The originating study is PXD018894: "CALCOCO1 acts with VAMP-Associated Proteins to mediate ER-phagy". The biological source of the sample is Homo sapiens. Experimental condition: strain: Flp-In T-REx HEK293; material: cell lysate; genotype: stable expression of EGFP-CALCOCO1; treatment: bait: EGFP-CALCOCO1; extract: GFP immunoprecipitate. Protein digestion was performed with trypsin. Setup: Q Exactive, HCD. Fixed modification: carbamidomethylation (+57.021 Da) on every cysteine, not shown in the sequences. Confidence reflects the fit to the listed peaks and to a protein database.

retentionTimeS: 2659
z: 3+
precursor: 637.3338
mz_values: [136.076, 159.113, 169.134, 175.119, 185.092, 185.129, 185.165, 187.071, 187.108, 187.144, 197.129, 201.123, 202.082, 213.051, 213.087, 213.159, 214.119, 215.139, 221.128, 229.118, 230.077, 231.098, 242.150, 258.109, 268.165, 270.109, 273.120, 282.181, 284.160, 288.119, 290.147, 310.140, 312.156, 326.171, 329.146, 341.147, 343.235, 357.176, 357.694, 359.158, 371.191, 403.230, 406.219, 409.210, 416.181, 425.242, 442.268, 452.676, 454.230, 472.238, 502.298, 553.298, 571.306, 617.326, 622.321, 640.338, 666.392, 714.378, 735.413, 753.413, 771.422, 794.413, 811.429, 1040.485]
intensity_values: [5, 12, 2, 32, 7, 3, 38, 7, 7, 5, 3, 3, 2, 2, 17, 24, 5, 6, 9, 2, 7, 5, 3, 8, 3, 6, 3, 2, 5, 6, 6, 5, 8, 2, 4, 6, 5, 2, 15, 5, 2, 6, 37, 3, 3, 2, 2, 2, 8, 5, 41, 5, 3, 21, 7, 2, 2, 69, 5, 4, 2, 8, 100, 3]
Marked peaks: 811.429 = y(7); 714.378 = y(6); 502.298 = y(4); 185.165 = a(2); 406.219 = y(7)²⁺; 175.119 = y(1); 213.159 = b(2); 617.326 = y(5); 213.087 = internal-DP; 357.694 = y(6)²⁺; 159.113 = internal-SV-CO; 312.156 = internal-PDV; 258.109 = internal-AGE; 230.077 = internal-ND; 187.108 = internal-SV; 187.071 = internal-GE; 185.092 = internal-DP-CO; 215.139 = internal-TL; 270.109 = internal-GET-H2O; 403.230 = y(3); 288.119 = internal-GET; 290.147 = y(2); 553.298 = b(6)-H2O; 214.119 = internal-VN; 310.140 = internal-DPP; 231.098 = internal-ET; 187.144 = internal-TL-CO; 359.158 = internal-AGET; 329.146 = internal-VND; 753.413 = b(8)-H2O; 185.129 = internal-LA; 571.306 = b(6); 273.120 = y(2)-NH3; 242.150 = internal-LAG; 409.210 = internal-PPDV; 197.129 = internal-TL-H2O; 201.123 = internal-LS; 229.118 = internal-LD; 371.191 = internal-LAGE; 202.082 = internal-ND-CO; 771.422 = b(8); 425.242 = internal-PDVL
Peptide call: VLAGETLSVNDPPDVLDR, almost certain, 99%
Formula: C82H136N22O30
Theoretical neutral mass: 1908.9793 Da
Matched intensity: 86%
Protein: Interleukin enhancer-binding factor 3 (ILF3, Q12906)